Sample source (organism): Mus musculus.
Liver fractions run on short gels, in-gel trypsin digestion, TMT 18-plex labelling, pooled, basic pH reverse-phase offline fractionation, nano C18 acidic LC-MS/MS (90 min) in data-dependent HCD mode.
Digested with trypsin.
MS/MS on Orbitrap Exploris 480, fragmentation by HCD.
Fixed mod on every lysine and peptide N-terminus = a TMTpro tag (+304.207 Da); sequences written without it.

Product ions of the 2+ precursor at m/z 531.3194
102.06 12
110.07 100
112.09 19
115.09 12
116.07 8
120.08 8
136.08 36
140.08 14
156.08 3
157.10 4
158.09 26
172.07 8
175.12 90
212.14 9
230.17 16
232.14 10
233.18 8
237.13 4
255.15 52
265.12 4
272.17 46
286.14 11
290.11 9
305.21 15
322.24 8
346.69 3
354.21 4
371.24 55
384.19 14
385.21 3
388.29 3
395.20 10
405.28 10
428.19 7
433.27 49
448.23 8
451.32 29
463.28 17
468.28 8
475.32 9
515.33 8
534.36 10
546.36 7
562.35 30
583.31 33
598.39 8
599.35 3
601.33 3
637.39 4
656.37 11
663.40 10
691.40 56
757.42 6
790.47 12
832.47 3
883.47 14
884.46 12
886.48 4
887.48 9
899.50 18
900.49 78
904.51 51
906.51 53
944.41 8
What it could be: {"TGVEVPR": "99%"}
Elemental formula: C40[13C]7H81N11[15N]2O14; Intensity explained: 40%; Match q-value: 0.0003; Protein's organism: Mus musculus; Measured neutral mass: 1060.624 Da
What each peak is:
ion	m/z
Imm-E	102.06
Imm-R-NH3	112.09
y1-NH3+	158.09
y1+	175.12
y2-NH3+	255.15
y2+	272.17
int(GVE)	286.14
cleaved tag	305.21
y3-NH3+	354.21
y3+	371.24
int(GVEV)	385.21
b2+	463.28
a3+	534.36
b3+	562.35
y5+	599.35
y6+	656.37
a4+	663.40
b4+	691.40
b5+	790.47